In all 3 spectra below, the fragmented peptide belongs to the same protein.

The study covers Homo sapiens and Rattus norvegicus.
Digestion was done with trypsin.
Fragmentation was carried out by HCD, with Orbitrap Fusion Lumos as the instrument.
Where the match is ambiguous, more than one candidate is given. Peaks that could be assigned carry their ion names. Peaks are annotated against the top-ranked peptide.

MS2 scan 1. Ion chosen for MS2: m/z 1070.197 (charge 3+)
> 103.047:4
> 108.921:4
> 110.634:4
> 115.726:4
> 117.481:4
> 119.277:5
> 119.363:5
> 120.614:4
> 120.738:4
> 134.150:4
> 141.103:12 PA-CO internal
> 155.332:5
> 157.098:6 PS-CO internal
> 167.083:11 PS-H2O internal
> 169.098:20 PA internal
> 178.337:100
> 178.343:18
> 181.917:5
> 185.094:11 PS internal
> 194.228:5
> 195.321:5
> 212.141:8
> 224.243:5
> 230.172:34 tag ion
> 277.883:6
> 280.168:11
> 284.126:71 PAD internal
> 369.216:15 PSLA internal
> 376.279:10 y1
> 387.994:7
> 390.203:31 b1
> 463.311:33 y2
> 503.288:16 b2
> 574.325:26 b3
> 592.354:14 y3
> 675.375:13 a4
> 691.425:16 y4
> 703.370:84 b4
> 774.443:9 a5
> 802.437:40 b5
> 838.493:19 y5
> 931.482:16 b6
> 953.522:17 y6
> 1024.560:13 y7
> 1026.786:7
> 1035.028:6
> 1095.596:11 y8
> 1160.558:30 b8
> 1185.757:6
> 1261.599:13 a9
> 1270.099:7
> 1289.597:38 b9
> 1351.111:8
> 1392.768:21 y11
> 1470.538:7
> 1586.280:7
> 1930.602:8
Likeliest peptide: (+229.16)-C(+57.02)IAEVENDEMPADLPSLAADFVESK(+229.16)
P(correct): 0.99

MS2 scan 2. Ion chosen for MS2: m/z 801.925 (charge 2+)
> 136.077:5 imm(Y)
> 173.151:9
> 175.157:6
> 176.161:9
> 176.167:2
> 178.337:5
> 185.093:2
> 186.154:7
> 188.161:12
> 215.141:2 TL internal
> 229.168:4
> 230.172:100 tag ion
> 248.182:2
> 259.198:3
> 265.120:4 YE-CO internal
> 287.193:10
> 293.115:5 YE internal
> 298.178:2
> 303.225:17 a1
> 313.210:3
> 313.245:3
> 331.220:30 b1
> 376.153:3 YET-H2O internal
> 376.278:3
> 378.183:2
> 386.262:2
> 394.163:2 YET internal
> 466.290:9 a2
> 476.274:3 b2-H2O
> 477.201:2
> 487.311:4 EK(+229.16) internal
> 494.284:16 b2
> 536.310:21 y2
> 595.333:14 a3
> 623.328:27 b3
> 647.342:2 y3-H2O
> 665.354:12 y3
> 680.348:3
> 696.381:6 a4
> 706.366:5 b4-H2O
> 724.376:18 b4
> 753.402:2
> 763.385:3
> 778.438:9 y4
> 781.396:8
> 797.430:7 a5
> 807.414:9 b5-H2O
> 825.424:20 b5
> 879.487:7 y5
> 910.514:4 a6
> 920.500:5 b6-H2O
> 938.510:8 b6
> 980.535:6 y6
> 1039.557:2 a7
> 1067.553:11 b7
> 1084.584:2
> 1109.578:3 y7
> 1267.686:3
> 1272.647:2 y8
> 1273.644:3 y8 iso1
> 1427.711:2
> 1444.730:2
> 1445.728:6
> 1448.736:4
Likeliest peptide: (+229.16)-TYETTLEK(+229.16)C(+57.02)
P(correct): 0.99

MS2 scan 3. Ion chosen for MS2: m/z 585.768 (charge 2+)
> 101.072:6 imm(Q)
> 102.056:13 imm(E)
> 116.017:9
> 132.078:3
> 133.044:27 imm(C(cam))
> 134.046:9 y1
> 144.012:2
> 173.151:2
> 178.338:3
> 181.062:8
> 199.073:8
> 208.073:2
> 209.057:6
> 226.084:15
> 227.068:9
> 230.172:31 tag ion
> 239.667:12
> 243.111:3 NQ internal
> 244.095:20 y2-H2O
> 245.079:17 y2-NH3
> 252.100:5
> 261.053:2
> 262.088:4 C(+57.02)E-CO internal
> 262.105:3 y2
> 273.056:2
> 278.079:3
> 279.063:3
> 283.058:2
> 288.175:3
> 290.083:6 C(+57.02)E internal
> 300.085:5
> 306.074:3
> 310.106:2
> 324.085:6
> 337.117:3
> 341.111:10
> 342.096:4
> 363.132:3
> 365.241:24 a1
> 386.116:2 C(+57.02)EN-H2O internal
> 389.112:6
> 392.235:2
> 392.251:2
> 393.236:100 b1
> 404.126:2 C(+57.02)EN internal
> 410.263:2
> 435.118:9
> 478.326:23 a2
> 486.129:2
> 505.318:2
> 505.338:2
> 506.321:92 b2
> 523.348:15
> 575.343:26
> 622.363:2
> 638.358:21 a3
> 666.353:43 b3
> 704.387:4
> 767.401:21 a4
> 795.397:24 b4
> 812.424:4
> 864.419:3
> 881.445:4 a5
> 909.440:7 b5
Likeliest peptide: (+229.16)-YIC(+57.02)ENQD
P(correct): 0.98

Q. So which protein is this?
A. Albumin (ALB, P02768, Homo sapiens).

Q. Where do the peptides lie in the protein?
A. YICENQD (287-293), CIAEVENDEMPADLPSLAADFVESK (313-337), TYETTLEKC (376-384).

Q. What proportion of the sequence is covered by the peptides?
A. Sequence coverage: 41/609 residues, 7%.